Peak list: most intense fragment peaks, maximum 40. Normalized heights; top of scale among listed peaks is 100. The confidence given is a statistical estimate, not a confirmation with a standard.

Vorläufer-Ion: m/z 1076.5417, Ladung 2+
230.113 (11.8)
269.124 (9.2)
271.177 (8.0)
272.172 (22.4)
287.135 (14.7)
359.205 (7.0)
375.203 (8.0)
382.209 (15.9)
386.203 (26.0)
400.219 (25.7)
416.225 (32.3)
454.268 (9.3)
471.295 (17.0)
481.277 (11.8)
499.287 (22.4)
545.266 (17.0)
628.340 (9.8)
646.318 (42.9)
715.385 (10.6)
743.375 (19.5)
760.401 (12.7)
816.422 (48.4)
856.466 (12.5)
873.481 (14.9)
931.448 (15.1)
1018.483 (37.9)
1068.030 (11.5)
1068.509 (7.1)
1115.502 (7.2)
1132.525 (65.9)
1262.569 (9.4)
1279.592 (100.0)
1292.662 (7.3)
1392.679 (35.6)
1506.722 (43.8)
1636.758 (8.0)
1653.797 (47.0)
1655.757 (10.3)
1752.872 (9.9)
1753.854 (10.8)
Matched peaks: 272.172 y2 +PR, 359.205 y3 +S, 416.225 y4 +G, 545.266 y5 +E, 646.318 y6 +T, 816.422 y8 +GI, 931.448 y9 +D, 1018.483 y10 +S, 1132.525 y11 +N, 1279.592 y12 +F, 1392.679 y13 +L, 1506.722 y14 +N, 1653.797 y15 +F, 1752.872 y16 +V, 400.219 b4, 499.287 b5 +V, 760.401 b7 +FN, 873.481 b8 +L, 1115.502 y11-17, 1262.569 y12-17, 1636.758 y15-17, 382.209 b4-18, 481.277 b5-18, 628.340 b6-18, 743.375 b7-17, 856.466 b8-17, 471.295 a5, 1068.030 precursor-17^2+, 230.113 internal TQ, 269.124 internal GTQ-18, 287.135 internal GTQ, 375.203 internal QVF, 386.203 internal GTQV
Top candidate: IGTQVFNLFNSDGITEGSPR
Match confidence: very strong, 99%
Not ruled out: nothing close
Molecular formula: C94H146N26O32
Precursor error: +4.3 ppm
Bonds covered: 14 of 19
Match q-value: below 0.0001
Protein: TonB-dependent receptor plug (Celly_0703, F0RBS1)
Taxon: Cellulophaga lytica
Precursor neutral mass: 2151.069 Da
Order not shown by the fragments: I1-Q4, G13-I14, P19-R20

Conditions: Organisms in this study: Cellulophaga lytica and Pseudosulfitobacter pseudonitzschiae. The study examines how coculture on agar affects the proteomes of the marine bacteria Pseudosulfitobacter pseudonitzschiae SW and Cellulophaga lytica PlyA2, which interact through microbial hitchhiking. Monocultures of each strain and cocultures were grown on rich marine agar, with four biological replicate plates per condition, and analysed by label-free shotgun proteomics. Recorded for this sample: material: cells from agar colonies; medium: RMAR agar (1.2% agar). Proteins were cut into peptides with trypsin. Instrument used: Orbitrap Exploris 480. Fragmentation used: HCD.